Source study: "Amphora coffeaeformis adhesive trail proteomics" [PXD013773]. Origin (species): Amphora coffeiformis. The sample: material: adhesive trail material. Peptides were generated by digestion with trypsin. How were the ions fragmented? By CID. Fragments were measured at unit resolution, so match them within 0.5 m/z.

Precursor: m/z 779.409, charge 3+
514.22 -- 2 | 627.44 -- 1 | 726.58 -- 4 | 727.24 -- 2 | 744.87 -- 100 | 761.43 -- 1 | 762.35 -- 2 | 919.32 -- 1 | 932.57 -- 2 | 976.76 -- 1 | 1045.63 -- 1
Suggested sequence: GNVLIIDEN[Deamidated]GPGKPPDDNVKGGK with an M+2 precursor (unlikely) or GNVLIIDENGPGKPPDDN[Deamidated]VKGGK with an M+2 precursor (unlikely) or GNVLIIDENGPGKPPDDNVKGGK with an M+3 precursor (unlikely) or GN[Deamidated]VLIIDENGPGKPPDDNVKGGK with an M+2 precursor (unlikely)
Either deamidation, or the instrument picked a heavier isotope.
Precursor neutral mass: 2335.205 Da (M+2 peak)
Explained peaks (first sequence): no ion series assigned